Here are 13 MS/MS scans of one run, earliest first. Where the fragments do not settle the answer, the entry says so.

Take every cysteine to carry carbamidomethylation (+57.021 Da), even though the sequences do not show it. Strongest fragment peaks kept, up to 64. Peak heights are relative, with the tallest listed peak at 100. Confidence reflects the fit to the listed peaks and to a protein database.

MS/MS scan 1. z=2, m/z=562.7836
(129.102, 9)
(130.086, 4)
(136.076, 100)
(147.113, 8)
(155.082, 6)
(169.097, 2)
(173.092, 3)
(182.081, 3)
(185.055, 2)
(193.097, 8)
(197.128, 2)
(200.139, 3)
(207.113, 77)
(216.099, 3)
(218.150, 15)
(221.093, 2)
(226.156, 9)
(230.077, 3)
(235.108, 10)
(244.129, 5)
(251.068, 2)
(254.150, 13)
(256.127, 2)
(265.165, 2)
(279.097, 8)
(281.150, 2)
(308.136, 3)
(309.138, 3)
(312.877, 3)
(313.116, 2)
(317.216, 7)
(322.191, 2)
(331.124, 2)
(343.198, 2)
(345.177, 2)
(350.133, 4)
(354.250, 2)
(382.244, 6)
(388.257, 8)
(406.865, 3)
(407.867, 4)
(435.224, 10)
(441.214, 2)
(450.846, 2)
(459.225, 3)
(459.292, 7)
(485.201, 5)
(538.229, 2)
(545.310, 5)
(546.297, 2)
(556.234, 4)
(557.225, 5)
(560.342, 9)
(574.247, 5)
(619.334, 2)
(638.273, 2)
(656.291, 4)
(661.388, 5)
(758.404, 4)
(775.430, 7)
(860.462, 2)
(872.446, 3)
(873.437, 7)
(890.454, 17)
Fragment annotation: -
Interpretation: not identified

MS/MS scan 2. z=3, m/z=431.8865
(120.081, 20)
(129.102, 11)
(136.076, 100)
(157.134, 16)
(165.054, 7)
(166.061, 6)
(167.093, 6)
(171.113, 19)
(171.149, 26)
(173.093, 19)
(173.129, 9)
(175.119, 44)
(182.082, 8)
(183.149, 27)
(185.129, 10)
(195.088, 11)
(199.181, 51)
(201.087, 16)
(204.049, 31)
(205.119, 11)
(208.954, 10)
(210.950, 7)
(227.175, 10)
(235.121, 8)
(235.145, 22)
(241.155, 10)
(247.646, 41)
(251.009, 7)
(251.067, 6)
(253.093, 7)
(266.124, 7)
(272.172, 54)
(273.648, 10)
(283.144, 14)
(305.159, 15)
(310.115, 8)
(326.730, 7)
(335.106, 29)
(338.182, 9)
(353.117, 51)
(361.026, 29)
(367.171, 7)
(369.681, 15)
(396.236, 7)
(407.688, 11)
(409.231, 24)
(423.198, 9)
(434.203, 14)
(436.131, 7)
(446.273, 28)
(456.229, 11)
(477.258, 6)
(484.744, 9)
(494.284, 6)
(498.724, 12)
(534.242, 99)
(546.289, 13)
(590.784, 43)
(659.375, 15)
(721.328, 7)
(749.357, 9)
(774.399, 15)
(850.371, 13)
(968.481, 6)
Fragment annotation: [(175.119, "y1"), (338.182, "y2"), (494.284, "y3"), (247.646, "y3²⁺"), (305.159, "y4²⁺"), (369.681, "y5²⁺"), (434.203, "y6²⁺"), (498.724, "y7²⁺"), (534.242, "y8²⁺"), (590.784, "y9²⁺"), (227.175, "b2"), (477.258, "y3-NH3"), (721.328, "y5-NH3"), (850.371, "y6-NH3"), (199.181, "a2"), (157.134, "internal IA-CO"), (173.093, "internal AE-CO"), (185.129, "internal IA"), (201.087, "internal AE"), (136.076, "imm Y")]
Interpretation: IIAEEEDRYR
Probability correct: 99%
Close rivals: none

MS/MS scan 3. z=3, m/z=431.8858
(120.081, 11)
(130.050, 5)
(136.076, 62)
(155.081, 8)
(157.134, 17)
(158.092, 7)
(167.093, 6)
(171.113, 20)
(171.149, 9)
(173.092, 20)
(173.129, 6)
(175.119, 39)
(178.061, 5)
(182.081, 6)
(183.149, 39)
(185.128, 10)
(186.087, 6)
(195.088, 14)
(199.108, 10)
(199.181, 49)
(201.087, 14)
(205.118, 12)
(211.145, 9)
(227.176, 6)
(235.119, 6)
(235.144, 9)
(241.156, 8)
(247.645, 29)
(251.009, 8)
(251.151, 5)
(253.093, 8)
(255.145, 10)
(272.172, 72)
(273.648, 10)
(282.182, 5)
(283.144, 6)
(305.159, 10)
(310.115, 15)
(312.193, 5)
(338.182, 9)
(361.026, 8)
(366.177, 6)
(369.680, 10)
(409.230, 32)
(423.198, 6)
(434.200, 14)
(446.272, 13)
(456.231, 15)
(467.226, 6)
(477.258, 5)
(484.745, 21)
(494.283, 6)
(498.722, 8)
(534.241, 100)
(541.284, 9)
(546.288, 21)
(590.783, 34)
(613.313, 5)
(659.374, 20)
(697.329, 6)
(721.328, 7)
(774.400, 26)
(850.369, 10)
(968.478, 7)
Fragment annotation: [(175.119, "y1"), (338.182, "y2"), (494.283, "y3"), (247.645, "y3²⁺"), (305.159, "y4²⁺"), (369.680, "y5²⁺"), (434.200, "y6²⁺"), (498.722, "y7²⁺"), (534.241, "y8²⁺"), (590.783, "y9²⁺"), (227.176, "b2"), (158.092, "y1-NH3"), (477.258, "y3-NH3"), (721.328, "y5-NH3"), (850.369, "y6-NH3"), (199.181, "a2"), (157.134, "internal IA-CO"), (173.092, "internal AE-CO"), (185.128, "internal IA"), (201.087, "internal AE"), (136.076, "imm Y")]
Interpretation: IIAEEEDRYR
Probability correct: 99%
Close rivals: none

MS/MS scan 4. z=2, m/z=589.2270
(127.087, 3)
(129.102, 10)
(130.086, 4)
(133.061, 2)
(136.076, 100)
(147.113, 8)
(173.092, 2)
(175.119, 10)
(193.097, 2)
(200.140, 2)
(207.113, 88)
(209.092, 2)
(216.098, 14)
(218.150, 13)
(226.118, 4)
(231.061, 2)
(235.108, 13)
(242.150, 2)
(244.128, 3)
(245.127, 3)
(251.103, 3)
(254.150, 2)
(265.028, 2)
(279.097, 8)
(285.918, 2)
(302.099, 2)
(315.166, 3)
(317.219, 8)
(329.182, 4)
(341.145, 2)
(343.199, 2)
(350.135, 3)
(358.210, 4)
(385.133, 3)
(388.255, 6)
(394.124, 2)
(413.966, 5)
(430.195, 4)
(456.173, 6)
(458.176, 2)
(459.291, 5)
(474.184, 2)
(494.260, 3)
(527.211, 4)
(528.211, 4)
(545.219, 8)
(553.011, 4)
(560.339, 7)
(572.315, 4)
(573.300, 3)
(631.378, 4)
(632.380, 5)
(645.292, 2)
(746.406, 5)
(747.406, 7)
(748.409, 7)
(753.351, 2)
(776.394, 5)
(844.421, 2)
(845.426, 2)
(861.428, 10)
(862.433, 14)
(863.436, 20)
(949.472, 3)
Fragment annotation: -
Interpretation: unidentified

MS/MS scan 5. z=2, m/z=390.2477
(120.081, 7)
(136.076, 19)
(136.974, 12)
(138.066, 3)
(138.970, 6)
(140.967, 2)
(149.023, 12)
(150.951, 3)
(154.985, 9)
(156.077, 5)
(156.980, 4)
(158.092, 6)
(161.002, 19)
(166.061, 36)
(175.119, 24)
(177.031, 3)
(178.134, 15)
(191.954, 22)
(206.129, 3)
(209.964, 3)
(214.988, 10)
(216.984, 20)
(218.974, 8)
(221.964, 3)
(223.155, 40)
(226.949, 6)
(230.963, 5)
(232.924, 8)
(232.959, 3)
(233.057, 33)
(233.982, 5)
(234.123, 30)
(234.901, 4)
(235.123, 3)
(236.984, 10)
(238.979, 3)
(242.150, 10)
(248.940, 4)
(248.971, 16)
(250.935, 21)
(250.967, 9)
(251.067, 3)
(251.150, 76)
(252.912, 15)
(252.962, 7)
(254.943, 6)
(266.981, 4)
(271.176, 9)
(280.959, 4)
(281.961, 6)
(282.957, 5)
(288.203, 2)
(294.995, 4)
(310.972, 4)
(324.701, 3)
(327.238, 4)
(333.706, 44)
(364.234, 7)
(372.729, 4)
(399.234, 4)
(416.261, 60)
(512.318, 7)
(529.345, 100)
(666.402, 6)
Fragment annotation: [(175.119, "y1"), (288.203, "y2"), (416.261, "y4"), (529.345, "y5"), (666.402, "y6"), (333.706, "y6²⁺"), (251.150, "b2"), (364.234, "b3"), (158.092, "y1-NH3"), (271.176, "y2-NH3"), (399.234, "y4-NH3"), (512.318, "y5-NH3"), (223.155, "a2"), (242.150, "internal LGA")]
Interpretation: LHLGALR
Probability correct: 80%
Close rivals: none

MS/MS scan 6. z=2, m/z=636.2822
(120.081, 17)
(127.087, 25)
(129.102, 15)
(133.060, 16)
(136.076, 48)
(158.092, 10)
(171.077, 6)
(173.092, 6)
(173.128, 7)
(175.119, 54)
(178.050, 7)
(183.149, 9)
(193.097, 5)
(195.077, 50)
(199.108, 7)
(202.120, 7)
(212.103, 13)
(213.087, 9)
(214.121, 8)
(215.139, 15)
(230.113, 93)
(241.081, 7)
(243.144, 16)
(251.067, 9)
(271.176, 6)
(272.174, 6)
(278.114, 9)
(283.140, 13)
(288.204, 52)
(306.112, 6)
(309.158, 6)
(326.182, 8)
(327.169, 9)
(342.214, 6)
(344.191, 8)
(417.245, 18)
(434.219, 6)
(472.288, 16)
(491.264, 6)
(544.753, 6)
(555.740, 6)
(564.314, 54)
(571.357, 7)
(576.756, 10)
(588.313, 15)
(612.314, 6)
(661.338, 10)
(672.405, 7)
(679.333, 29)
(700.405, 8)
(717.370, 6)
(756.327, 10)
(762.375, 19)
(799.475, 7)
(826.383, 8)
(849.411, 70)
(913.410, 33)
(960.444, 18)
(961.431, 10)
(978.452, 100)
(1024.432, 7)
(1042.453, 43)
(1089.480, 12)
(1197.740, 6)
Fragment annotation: [(175.119, "y1"), (288.204, "y2"), (417.245, "y3"), (564.314, "y4"), (826.383, "y6"), (913.410, "y7"), (1042.453, "y8"), (230.113, "b2"), (158.092, "y1-NH3"), (271.176, "y2-NH3"), (762.375, "y6-CH4SO"), (849.411, "y7-CH4SO"), (978.452, "y8-CH4SO"), (1024.432, "y8-H2O"), (576.756, "y9-H2O²⁺"), (212.103, "b2-H2O"), (213.087, "b2-NH3"), (202.120, "a2"), (120.081, "imm F")]
Interpretation: TQESM(+15.99)DFELR
Probability correct: 99%
Close rivals: none

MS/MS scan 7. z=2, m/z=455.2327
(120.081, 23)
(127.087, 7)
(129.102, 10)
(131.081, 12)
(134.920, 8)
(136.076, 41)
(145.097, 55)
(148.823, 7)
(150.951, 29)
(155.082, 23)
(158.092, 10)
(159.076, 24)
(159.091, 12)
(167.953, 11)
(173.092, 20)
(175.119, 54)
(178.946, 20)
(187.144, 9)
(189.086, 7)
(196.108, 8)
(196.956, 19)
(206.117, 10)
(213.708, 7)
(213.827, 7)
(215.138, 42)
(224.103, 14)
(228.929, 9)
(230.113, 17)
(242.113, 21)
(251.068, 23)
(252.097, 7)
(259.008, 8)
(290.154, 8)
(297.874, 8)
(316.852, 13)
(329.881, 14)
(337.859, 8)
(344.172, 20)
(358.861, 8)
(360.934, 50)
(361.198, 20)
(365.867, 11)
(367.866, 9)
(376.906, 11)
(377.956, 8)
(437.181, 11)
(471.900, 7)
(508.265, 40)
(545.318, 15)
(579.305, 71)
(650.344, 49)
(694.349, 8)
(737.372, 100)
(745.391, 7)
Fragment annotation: [(175.119, "y1"), (361.198, "y2"), (508.265, "y3"), (579.305, "y4"), (290.154, "y4²⁺"), (650.344, "y5"), (737.372, "y6"), (173.092, "b2"), (158.092, "y1-NH3"), (344.172, "y2-NH3"), (155.082, "b2-H2O"), (242.113, "b3-H2O"), (145.097, "a2"), (131.081, "internal SA-CO"), (159.076, "internal SA"), (189.086, "internal TS"), (230.113, "internal SAA"), (120.081, "imm F"), (159.091, "imm W")]
Interpretation: ATSAAFWR
Probability correct: 95%
Close rivals: none

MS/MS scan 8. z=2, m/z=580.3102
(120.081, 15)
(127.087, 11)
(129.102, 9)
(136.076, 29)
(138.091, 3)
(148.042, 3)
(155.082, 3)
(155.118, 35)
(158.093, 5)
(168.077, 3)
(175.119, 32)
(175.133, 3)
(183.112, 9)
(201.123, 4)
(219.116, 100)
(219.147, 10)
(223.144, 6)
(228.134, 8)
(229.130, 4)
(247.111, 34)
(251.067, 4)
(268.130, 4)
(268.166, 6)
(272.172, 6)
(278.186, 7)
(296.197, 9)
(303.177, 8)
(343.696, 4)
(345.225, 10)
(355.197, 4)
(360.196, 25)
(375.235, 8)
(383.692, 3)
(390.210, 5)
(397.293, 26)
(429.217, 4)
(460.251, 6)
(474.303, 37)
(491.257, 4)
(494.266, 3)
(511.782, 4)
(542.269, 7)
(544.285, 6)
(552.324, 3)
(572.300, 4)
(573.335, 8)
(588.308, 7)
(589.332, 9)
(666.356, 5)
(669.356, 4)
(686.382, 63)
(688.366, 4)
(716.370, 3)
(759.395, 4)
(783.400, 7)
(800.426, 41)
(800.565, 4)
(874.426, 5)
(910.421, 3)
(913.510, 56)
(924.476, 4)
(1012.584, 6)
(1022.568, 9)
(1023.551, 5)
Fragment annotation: [(175.119, "y1"), (375.235, "y3"), (474.303, "y4"), (589.332, "y5"), (686.382, "y6"), (343.696, "y6²⁺"), (800.426, "y7"), (913.510, "y8"), (1012.584, "y9"), (247.111, "b2"), (360.196, "b3"), (158.093, "y1-NH3"), (572.300, "y5-NH3"), (669.356, "y6-NH3"), (783.400, "y7-NH3"), (183.112, "b2-CH4SO"), (296.197, "b3-CH4SO"), (219.116, "a2"), (201.123, "internal VT"), (228.134, "internal LN")]
Interpretation: M(+15.99)VLNPDVTVR
Probability correct: 99%
Close rivals: none

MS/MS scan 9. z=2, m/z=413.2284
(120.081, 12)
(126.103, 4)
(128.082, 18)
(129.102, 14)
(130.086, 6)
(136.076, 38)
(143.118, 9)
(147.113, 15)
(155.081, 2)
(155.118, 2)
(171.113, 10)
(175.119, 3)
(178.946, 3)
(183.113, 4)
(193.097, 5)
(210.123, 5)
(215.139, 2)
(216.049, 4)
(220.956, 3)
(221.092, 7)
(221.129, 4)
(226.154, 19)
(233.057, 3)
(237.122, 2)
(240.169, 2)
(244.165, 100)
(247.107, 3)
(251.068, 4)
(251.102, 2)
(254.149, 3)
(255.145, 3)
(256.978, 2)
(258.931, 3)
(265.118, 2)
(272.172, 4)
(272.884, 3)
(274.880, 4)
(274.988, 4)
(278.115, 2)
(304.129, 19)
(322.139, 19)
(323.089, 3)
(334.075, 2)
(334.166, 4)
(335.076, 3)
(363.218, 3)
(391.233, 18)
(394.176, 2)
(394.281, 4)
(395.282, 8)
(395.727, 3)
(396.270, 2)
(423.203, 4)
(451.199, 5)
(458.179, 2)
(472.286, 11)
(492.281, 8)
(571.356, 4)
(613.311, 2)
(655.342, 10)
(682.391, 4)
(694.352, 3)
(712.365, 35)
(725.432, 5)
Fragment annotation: [(147.113, "y1"), (244.165, "y2"), (391.233, "y3"), (492.281, "y4"), (655.342, "y5"), (712.365, "y6"), (171.113, "b2"), (129.102, "y1-H2O"), (130.086, "y1-NH3"), (226.154, "y2-H2O"), (694.352, "y6-H2O"), (143.118, "a2"), (193.097, "internal GY-CO"), (221.092, "internal GY"), (237.122, "internal YT-CO"), (247.107, "internal YT-H2O"), (265.118, "internal YT"), (304.129, "internal GYT-H2O"), (322.139, "internal GYT"), (120.081, "imm F"), (136.076, "imm Y")]
Interpretation: LGYTFPK
Probability correct: 95%
Close rivals: none

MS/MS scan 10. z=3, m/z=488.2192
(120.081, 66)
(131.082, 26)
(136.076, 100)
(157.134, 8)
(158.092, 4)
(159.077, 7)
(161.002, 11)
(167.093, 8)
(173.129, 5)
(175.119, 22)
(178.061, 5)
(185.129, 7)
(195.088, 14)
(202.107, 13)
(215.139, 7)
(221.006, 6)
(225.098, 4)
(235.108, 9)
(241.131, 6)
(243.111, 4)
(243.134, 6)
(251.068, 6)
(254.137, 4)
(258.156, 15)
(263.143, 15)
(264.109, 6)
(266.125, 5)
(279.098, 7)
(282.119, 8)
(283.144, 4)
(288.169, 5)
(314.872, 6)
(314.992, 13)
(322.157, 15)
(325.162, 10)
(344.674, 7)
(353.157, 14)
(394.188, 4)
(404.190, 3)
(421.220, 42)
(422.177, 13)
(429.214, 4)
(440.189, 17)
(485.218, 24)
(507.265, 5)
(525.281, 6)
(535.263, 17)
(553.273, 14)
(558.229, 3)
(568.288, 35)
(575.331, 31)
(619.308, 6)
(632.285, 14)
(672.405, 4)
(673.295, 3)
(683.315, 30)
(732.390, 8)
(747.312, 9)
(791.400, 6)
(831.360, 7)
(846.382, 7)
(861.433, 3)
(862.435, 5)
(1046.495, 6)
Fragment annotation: [(175.119, "y1"), (322.157, "y2"), (485.218, "y3"), (243.111, "y3²⁺"), (632.285, "y4"), (747.312, "y5"), (159.077, "b2"), (353.157, "b4"), (440.189, "b5"), (553.273, "b6"), (831.360, "b8"), (158.092, "y1-NH3"), (258.156, "y2-CH4SO"), (421.220, "y3-CH4SO"), (568.288, "y4-CH4SO"), (683.315, "y5-CH4SO"), (846.382, "y6-CH4SO"), (1046.495, "y8-CH4SO"), (422.177, "b5-H2O"), (535.263, "b6-H2O"), (131.082, "a2"), (325.162, "a4"), (525.281, "a6"), (167.093, "internal GH-CO"), (195.088, "internal GH"), (225.098, "internal HS"), (264.109, "internal GHS-H2O"), (266.125, "internal AGH"), (279.098, "internal YD"), (282.119, "internal GHS"), (120.081, "imm F"), (136.076, "imm Y")]
Interpretation: SAGHSIYDFYM(+15.99)R
Probability correct: 99%
Close rivals: none

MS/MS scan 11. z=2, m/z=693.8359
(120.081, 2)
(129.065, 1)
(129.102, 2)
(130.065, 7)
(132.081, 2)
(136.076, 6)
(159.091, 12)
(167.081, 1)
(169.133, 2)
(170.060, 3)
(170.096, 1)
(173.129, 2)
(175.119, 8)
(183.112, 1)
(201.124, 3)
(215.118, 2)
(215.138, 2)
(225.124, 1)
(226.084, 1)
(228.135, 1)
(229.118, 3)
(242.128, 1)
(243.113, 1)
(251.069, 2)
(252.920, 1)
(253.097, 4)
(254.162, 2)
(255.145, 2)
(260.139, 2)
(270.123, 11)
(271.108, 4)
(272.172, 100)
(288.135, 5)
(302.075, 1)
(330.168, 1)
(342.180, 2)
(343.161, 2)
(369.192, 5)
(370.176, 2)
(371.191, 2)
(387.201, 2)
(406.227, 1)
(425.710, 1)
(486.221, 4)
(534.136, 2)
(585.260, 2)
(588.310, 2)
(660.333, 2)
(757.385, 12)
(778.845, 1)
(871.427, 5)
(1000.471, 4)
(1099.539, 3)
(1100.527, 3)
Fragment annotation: [(175.119, "y1"), (272.172, "y2"), (660.333, "y6"), (757.385, "y7"), (871.427, "y8"), (1099.539, "y10"), (288.135, "b2"), (387.201, "b3"), (1000.471, "b9"), (254.162, "y2-H2O"), (255.145, "y2-NH3"), (370.176, "y3-NH3"), (270.123, "b2-H2O"), (369.192, "b3-H2O"), (260.139, "a2"), (173.129, "internal TV-CO"), (183.112, "internal TV-H2O"), (201.124, "internal TV"), (229.118, "internal VE"), (330.168, "internal TVE"), (343.161, "internal VEN"), (371.191, "internal PSSV"), (486.221, "internal PSSVD"), (159.091, "imm W")]
Interpretation: WTVENPSSVDPR
Probability correct: 99%
Close rivals: none

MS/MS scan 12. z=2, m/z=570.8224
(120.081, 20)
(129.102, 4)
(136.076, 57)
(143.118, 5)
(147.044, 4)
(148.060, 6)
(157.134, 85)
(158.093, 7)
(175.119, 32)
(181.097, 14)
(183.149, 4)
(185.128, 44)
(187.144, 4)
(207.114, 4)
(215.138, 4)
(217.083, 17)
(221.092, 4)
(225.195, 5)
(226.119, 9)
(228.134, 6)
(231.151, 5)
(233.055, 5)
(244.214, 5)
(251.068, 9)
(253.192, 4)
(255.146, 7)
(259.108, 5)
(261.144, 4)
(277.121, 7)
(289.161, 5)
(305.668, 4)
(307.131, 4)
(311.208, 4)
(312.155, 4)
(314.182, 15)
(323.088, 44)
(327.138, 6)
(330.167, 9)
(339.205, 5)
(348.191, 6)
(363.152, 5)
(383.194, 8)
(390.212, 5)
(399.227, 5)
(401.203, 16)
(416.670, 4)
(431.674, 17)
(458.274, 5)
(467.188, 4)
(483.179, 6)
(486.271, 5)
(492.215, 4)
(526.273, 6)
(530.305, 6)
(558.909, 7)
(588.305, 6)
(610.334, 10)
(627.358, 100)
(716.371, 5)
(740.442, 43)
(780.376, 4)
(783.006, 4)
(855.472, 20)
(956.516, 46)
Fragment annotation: [(175.119, "y1"), (289.161, "y2"), (530.305, "y4"), (627.358, "y5"), (314.182, "y5²⁺"), (740.442, "y6"), (855.472, "y7"), (956.516, "y8"), (185.128, "b2"), (401.203, "b4"), (158.093, "y1-NH3"), (610.334, "y5-NH3"), (305.668, "y5-NH3²⁺"), (383.194, "b4-H2O"), (157.134, "a2"), (187.144, "internal IT-CO"), (215.138, "internal IT"), (217.083, "internal TD"), (226.119, "internal PQ"), (228.134, "internal IN"), (312.155, "internal ITD-H2O"), (330.167, "internal ITD"), (339.205, "internal LPQ")]
Interpretation: AITDLPQINR
Probability correct: 98%
Close rivals: none

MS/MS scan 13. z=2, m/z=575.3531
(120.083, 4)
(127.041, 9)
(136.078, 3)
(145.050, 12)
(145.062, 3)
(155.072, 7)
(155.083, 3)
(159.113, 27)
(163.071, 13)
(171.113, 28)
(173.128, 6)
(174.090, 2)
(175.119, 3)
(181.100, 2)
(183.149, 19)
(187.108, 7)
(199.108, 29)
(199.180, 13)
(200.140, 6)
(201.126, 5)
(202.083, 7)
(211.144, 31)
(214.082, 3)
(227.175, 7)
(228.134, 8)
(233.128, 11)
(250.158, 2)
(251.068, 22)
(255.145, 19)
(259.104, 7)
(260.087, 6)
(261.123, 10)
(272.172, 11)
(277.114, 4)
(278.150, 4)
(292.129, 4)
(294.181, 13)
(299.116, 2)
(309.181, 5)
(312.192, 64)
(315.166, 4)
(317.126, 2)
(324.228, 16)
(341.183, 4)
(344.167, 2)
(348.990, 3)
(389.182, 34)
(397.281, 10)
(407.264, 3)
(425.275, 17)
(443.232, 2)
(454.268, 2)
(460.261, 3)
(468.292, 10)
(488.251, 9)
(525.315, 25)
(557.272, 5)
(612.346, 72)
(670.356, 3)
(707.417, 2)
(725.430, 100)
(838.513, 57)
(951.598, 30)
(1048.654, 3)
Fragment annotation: [(175.119, "y1"), (272.172, "y2"), (468.292, "y4"), (525.315, "y5"), (612.346, "y6"), (725.430, "y7"), (838.513, "y8"), (951.598, "y9"), (1048.654, "y10"), (199.108, "b2"), (312.192, "b3"), (425.275, "b4"), (255.145, "y2-NH3"), (707.417, "y7-H2O"), (181.100, "b2-H2O"), (294.181, "b3-H2O"), (407.264, "b4-H2O"), (171.113, "a2"), (397.281, "a4"), (145.062, "internal SG"), (155.083, "internal GP"), (183.149, "internal PL-CO"), (199.180, "internal LI-CO"), (211.144, "internal PL"), (227.175, "internal LI"), (324.228, "internal PLI"), (341.183, "internal SGPV")]
Interpretation: TPLIISGPVPR
Probability correct: 99%
Close rivals: none

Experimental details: The proteins were cleaved with trypsin.